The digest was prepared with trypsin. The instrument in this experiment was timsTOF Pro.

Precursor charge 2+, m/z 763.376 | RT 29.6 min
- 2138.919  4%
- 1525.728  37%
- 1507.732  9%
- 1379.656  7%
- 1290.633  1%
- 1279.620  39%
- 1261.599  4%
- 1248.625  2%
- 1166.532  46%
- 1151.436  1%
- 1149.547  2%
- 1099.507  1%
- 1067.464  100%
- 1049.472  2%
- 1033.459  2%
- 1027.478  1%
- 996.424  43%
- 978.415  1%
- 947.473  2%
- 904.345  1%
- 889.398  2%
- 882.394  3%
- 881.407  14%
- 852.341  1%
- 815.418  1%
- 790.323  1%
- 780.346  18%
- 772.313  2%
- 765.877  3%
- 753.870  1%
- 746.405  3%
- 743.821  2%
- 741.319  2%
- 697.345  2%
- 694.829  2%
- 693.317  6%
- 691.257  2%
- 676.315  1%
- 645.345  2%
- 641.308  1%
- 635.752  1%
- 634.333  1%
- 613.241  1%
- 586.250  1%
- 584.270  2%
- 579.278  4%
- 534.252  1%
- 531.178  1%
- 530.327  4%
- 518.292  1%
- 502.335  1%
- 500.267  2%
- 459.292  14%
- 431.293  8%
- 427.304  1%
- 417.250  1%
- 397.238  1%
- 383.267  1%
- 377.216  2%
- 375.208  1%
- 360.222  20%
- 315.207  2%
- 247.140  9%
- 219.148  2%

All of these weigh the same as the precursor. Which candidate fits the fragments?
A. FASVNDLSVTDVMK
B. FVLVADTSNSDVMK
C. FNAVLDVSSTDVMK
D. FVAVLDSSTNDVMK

B fits best. Matched b and y fragment ions: 4 for A, 18 for B, 4 for C and 10 for D.

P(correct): 0.99
Fragment assignments:
* 377.216 = y3
* 579.278 = y5
* 693.317 = y6
* 780.346 = y7
* 881.407 = y8
* 996.424 = y9
* 1067.464 = y10
* 1166.532 = y11
* 1279.620 = y12
* 247.140 = b2
* 360.222 = b3
* 459.292 = b4
* 530.327 = b5
* 645.345 = b6
* 746.405 = b7
* 947.473 = b9
* 1149.547 = b11
* 1248.625 = b12
* 1379.656 = b13
* 978.415 = y9-H2O
* 1049.472 = y10-H2O
* 1261.599 = y12-H2O
* 815.418 = b8-H2O
* 219.148 = a2
* 502.335 = a5